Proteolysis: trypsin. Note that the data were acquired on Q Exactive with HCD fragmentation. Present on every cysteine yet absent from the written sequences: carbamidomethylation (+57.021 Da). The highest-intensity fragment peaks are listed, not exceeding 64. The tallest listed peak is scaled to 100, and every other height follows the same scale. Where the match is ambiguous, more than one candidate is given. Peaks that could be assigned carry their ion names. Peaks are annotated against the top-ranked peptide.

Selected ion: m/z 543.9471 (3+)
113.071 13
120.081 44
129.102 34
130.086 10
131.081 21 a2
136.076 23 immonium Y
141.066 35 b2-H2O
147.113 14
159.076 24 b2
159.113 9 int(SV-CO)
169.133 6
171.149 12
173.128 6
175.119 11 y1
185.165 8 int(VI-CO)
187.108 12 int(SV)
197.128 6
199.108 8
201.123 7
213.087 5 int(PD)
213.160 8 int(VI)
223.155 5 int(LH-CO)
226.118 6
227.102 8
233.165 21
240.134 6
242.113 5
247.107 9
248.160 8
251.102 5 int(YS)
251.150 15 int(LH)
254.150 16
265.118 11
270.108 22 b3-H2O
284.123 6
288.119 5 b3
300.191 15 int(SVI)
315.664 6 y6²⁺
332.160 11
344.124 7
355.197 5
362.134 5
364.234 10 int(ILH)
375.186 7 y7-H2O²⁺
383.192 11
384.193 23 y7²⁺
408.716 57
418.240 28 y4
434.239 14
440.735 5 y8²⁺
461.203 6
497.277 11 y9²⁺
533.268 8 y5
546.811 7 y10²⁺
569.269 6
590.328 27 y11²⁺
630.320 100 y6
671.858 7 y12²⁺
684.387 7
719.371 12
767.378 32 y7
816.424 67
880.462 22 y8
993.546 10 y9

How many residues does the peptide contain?
Residue count: 15.

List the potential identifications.
GTEYSVILHPDVSGR - high

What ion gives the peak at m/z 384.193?
Peak m/z 384.193 -> y7²⁺: the last 7 residues (HPDVSGR), charge 2+.

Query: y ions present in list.
y1, y4, y5, y6, y7, y8, y9, y10, y11 and y12.

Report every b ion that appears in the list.
b2 and b3.

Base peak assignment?
The signal at m/z 630.320 is annotated y6: the last 6 residues (PDVSGR), charge 1+.